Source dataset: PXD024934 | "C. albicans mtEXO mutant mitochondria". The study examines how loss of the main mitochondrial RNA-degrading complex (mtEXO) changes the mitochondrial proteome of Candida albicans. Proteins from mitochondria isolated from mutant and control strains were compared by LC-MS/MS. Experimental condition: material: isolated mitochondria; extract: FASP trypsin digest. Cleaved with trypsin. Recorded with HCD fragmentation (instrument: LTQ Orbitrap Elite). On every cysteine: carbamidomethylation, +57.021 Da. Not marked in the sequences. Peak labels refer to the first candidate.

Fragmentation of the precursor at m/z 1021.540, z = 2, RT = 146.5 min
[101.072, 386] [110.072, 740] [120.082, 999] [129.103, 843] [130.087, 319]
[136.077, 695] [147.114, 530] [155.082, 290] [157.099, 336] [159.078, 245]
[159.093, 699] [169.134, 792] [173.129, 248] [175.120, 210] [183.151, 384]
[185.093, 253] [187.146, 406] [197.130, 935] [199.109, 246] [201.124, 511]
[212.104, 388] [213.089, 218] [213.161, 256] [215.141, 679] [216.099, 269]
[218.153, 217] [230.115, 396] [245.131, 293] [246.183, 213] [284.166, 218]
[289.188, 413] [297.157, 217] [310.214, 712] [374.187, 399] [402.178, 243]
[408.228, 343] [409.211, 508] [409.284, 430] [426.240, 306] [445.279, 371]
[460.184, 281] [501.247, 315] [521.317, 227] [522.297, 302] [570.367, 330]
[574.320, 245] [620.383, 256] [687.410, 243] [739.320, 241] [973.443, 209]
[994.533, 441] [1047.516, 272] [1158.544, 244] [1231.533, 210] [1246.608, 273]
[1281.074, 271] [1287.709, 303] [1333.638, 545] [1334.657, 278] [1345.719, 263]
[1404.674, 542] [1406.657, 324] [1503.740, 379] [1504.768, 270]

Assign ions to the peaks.
129.103 y1-18 | 310.214 int. PVI | 1333.638 y14 | 1404.674 y15 | 147.114 y1 | 201.124 y2-17 | 409.211 b4-17 | 409.284 int. PVIV | 289.188 y3 | 230.115 b2 | 212.104 b2-18 | 101.072 a1 | 1503.740 y16 | 445.279 y5 | 408.228 b4-18 | 130.087 y1-17 | 426.240 b4 | 522.297 b5-17 | 1246.608 y13 | 1047.516 y11 | 620.383 b6-18 | 574.320 y6 | 1158.544 y12-17 | 687.410 y7 | 521.317 b5-18 | 213.089 b2-17 | 218.153 y2

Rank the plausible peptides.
{"QTPVIVASAQGGMDIEGVAAK": "near certain"}

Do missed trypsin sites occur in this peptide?
None were missed.

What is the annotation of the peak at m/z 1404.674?
The m/z 1404.674 peak is y15, meaning the last 15 residues (ASAQGGMDIEGVAAK), charge 1+.

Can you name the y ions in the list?
y1, y2, y3, y5, y6, y7, y11, y13, y14, y15 and y16.